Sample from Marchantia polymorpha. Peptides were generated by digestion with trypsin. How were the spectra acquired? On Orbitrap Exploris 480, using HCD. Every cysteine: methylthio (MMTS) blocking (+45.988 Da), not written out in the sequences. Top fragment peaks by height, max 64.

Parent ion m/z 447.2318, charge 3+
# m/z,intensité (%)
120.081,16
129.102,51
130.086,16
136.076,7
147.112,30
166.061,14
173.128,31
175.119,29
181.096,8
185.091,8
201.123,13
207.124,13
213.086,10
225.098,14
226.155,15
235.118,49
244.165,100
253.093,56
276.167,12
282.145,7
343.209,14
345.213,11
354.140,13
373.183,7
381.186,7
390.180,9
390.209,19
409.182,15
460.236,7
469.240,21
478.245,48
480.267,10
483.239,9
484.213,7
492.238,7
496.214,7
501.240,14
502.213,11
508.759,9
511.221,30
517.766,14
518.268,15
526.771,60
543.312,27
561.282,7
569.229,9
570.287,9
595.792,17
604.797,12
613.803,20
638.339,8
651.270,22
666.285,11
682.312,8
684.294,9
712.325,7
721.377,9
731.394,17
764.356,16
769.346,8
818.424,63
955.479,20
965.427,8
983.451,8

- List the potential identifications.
  #1 ISSPHSSTPTTPK | 99%

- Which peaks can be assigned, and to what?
  147.112: y1+ +K, 244.165: y2+ +P, 345.213: y3+ +T, 543.312: y5+ +PT, 731.394: y7+ +ST, 818.424: y8+ +S, 955.479: y9+ +H, 478.245: y9++, 526.771: y10++ +P, 570.287: y11++ +S, 613.803: y12++ +S, 201.123: b2+ +IS, 129.102: y1-H2O+, 130.086: y1-NH3+, 226.155: y2-H2O+, 469.240: y9-H2O++, 517.766: y10-H2O++, 561.282: y11-H2O++, 604.797: y12-H2O++, 173.128: a2+, 185.091: internal-SP, 207.124: internal-PH-CO, 225.098: internal-HS, 235.118: internal-PH, 409.182: internal-SSPH, 518.268: y10-H2O++ isotope

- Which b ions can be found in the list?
  b2.